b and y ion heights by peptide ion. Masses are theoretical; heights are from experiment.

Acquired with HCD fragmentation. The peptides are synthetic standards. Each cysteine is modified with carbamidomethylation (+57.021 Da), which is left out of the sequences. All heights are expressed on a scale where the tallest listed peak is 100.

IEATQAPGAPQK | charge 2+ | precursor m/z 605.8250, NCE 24
147.113/4 [y1]
243.134/47 [b2]
314.171/19 [b3]
372.224/26 [y3]
398.719/2 [y8^2]
415.219/10 [b4]
443.261/2 [y4]
449.243/3 [y9^2]
484.762/10 [y10^2]
500.283/3 [y5]
543.277/10 [b5]
549.283/4 [y11^2]
597.336/100 [y6]
614.314/20 [b6]
668.373/40 [y7]
768.389/2 [b8]
796.431/20 [y8]
839.426/11 [b9]
897.479/23 [y9]
968.516/50 [y10]
1064.537/2 [b11]
1097.559/6 [y11]

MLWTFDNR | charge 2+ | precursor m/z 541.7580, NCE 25
245.132/32 [b2]
289.162/12 [y2]
404.189/6 [y3]
419.696/26 [y6^2]
431.211/6 [b3]
476.238/4 [y7^2]
532.259/4 [b4]
551.257/22 [y4]
652.305/50 [y5]
838.384/100 [y6]
951.468/11 [y7]

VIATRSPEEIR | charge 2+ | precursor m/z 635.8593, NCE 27
175.119/30 [y1]
213.160/14 [b2]
271.176/5 [b5^2]
284.197/3 [b3]
288.203/100 [y2]
417.246/14 [y3]
492.261/3 [b9^2]
541.346/8 [b5]
628.378/8 [b6]
643.341/6 [y5]
730.373/14 [y6]
854.473/18 [b8]
983.516/92 [b9]
1096.600/15 [b10]

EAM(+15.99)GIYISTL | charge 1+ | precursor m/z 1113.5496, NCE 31
201.087/4 [b2]
233.150/7 [y2]
320.182/16 [y3]
348.122/25 [b3]
405.144/70 [b4]
518.228/100 [b5]
596.329/9 [y5]
681.291/71 [b6]
794.375/14 [b7]

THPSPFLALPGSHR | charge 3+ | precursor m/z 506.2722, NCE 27
175.119/3 [y1]
239.114/10 [b2]
277.146/40 [y5^2]
333.688/4 [y6^2]
390.706/10 [b7^2]
399.210/1 [y3]
423.199/2 [b4]
426.224/13 [b8^2]
456.231/8 [y4]
547.809/6 [y10^2]
553.284/100 [y5]
639.851/10 [y12^2]
666.368/7 [y6]
667.320/15 [b6]
737.405/9 [y7]
780.404/14 [b7]
850.489/2 [y8]
851.441/43 [b8]
964.525/9 [b9]

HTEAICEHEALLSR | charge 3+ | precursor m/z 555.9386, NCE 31
175.119/20 [y1]
239.114/53 [b2]
262.151/13 [y2]
368.156/4 [b3]
375.235/27 [y3]
413.233/44 [y7^2]
421.179/4 [b7^2]
439.194/16 [b4]
477.754/4 [y8^2]
488.319/29 [y4]
489.709/33 [b8^2]
552.278/22 [b5]
554.230/31 [b9^2]
557.769/40 [y9^2]
559.356/100 [y5]
589.748/22 [b10^2]
614.311/27 [y10^2]
646.290/11 [b11^2]
649.830/38 [y11^2]
688.399/98 [y6]
712.308/11 [b6]
714.351/51 [y12^2]
764.875/82 [y13^2]
825.458/44 [y7]
841.351/24 [b7]
954.500/20 [y8]
1114.531/31 [y9]
1227.615/7 [y10]
1298.652/4 [y11]